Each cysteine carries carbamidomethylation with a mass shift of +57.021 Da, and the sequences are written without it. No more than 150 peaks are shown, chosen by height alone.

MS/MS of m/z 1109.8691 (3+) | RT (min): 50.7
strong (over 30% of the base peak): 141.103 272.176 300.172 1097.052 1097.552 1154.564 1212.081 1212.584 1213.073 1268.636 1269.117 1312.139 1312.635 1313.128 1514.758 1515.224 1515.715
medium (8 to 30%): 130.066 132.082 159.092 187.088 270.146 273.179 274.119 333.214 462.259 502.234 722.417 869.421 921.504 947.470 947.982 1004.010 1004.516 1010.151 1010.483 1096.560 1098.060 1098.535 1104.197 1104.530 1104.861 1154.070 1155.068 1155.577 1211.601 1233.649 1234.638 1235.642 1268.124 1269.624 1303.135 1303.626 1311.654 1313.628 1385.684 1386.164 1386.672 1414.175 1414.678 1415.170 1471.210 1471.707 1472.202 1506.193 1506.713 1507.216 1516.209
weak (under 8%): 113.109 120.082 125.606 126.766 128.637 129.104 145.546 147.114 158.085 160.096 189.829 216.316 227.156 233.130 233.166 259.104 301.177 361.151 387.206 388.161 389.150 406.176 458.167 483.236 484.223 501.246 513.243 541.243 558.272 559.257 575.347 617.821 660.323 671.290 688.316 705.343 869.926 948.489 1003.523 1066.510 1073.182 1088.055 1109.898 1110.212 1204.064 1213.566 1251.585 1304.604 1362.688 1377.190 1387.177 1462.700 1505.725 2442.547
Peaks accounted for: 147.11 y1 +K; 333.21 y3 +SV; 462.26 y4 +E; 575.35 y5 +L; 722.42 y6 +F; 921.50 y8 +AQ; 1234.64 y11 +PTN(+0.98); 617.82 y11^2+; 869.42 y15^2+; 947.47 y16^2+ +R; 1004.01 y17^2+ +L; 1097.05 y19^2+ +GE; 1154.56 y20^2+ +D; 1212.08 y21^2+ +D; 1268.64 y22^2+ +L; 1312.14 y23^2+ +S; 1385.68 y24^2+ +F; 1414.18 y25^2+ +G; 1471.21 y26^2+ +N; 1010.15 y27^3+ +S; 300.17 b2 +LW; 387.21 b3 +S; 501.25 b4 +N; 558.27 b5 +G; 705.34 b6 +F; 1204.06 b21^2+; 129.10 y1-H2O; 1088.06 y19-H2O^2+; 1303.14 y23-H2O^2+; 1462.70 y26-NH3^2+; 1505.73 y27-H2O^2+; 1506.19 y27-NH3^2+; 483.24 b4-H2O; 484.22 b4-NH3; 541.24 b5-NH3; 688.32 b6-NH3; 272.18 a2; 1104.20 precursor-NH3^3+; 259.10 internal-SNG; 274.12 internal-WS; 388.16 internal-WSN; 406.18 internal-SNGF; 120.08 imm. F; 159.09 imm. W; 160.10 imm. W isotope; 273.18 a2 isotope; 301.18 b2 isotope; 869.93 y15^2+ isotope; 1004.52 y17^2+ isotope; 1010.48 y27^3+ isotope; 1097.55 y19^2+ isotope; 1098.06 y19^2+ 2nd isotope; 1104.53 precursor-NH3^3+ isotope; 1104.86 precursor-NH3^3+ 2nd isotope; 1155.07 y20^2+ isotope; 1155.58 y20^2+ 2nd isotope; 1212.58 y21^2+ isotope; 1235.64 y11 isotope; 1303.63 y23-H2O^2+ isotope; 1312.64 y23^2+ isotope; 1313.13 y23^2+ 2nd isotope; 1313.63 y23^2+ 3rd isotope; 1414.68 y25^2+ isotope; 1415.17 y25^2+ 2nd isotope; 1471.71 y26^2+ isotope; 1472.20 y26^2+ 2nd isotope
Sequences that fit:
- LWSNGFSLDDGELRPYNEPTN(+0.98)AQFLESVK 75%
- LWSNGFSLDDGELRPYN(+0.98)EPTNAQFLESVK 25%
Positional isomers that this scan does not fully resolve.
Protein match: UBX domain-containing protein 2B (UBXN2B, Q14CS0)
Species: Homo sapiens

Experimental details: The sample derives from Homo sapiens. Protease: trypsin. The fragments were produced by HCD.